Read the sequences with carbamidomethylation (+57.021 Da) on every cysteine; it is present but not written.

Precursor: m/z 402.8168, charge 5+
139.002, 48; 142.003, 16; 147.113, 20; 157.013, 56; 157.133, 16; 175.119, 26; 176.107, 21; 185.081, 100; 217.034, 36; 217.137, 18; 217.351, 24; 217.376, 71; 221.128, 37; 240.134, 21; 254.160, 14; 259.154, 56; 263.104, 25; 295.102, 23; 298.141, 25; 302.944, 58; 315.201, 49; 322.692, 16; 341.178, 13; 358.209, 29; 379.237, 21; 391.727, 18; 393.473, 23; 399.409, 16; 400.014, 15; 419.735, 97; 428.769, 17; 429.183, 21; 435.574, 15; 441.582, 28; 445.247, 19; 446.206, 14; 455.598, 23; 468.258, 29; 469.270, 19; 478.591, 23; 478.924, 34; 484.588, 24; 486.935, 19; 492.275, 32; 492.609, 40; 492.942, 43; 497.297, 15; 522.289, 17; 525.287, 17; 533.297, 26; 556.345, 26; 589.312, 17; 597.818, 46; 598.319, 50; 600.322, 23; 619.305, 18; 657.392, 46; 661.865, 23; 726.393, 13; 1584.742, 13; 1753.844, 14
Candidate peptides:
#1 KADMLEKEQVGHIRAER (99%)
Formula: C84H144N28O27S
Calculated mass: 2009.0476 Da
Precursor mass error: -0.0 ppm
Backbone bonds with an ion: 9 of 16
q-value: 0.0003
Taxon: Homo sapiens
Neutral mass: 2009.048 Da
Assignments: 175.12 [y1], 298.14 [b3-NH3], 322.69 [y5^2], 399.41 [precursor-NH3^5], 419.74 [y7^2], 429.18 [b4-NH3], 441.58 [y11^3], 446.21 [b4], 469.27 [y8^2], 484.59 [y12^3], 522.29 [y13^3], 533.30 [y9^2], 589.31 [y10-NH3^2], 597.82 [y10^2], 598.32 [y10^2+i], 661.87 [y11^2], 726.39 [y12^2]

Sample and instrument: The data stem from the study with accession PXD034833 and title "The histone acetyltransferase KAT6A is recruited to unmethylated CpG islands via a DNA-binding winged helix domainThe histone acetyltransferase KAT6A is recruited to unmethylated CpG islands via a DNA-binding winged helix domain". The sample was prepared from Homo sapiens. Sample conditions: strain: HEK293; material: cells; extract: FLAG immunoprecipitation. Protease for the digest: trypsin. For these measurements the instrument was Q Exactive HF and fragmentation was done by HCD.